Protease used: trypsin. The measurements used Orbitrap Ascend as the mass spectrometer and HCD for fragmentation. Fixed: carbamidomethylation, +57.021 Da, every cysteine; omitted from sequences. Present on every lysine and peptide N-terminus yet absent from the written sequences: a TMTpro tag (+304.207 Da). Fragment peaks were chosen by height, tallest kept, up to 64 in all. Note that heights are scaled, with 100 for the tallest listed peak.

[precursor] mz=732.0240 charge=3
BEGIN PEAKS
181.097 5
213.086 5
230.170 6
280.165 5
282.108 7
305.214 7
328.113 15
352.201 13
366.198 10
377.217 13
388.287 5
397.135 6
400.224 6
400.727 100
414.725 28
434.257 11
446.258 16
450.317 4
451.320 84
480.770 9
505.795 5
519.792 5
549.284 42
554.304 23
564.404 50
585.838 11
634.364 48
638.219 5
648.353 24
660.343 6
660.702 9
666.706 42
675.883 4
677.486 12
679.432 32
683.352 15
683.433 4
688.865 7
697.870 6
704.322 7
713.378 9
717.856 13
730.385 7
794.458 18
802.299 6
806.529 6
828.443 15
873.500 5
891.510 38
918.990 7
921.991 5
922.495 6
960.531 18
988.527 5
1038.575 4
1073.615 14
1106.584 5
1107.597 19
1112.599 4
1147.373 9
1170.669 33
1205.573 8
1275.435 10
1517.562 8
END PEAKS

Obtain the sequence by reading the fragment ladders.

In neutral form, the 3+ precursor at m/z 732.0240 has a mass of 2193.050 Da.

y series, reading in from the C-terminus, initial value water plus a proton (19.018):
y1 451.320: +432.302 = K(+304.21)
y2 564.404: +113.084 = L/I
y3 679.432: +115.028 = D
y4 794.458: +115.026 = D
y5 891.510: +97.052 = P
What is left from the last y ion to MH+: 1302.55 = a stretch that the mass alone does not identify

b series, read from the N-terminus, beginning at a proton (1.007):
b1 434.257: +433.250 = E with the terminal +304.21
b2 549.284: +115.027 = D
b3 648.353: +99.069 = V

The complement of y 891.510 lies 655.20 from b 648.353: a stretch that the mass alone does not identify

These steps get as far as EDV<655.20>PDDLK, leaving the gaps open. Read L as L or I.

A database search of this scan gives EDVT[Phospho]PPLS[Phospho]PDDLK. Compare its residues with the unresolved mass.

655.20 = T[Phospho]PPLS[Phospho] (calculated 655.202)
The whole peptide comes to 2193.050 Da, against 2193.050 measured.

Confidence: 0.99
Peaks accounted for: 451.320 y1, 564.404 y2, 634.364 y9-H3PO4++, 549.284 b2, 891.510 y5, 1170.669 y8-H3PO4, 679.432 y3, 648.353 b3, 794.458 y4, 960.531 y6-H3PO4, 446.258 y5++, 328.113 int PDD, 683.352 y9++, 828.443 b5-H3PO4, 1073.615 y7-H3PO4, 585.838 y8-H3PO4++, 434.257 b1, 480.770 y6-H3PO4++, 1205.573 b8-H3PO4, 305.214 whole tag, 213.086 int PD, 873.500 y5-H2O, 1038.575 b7-H3PO4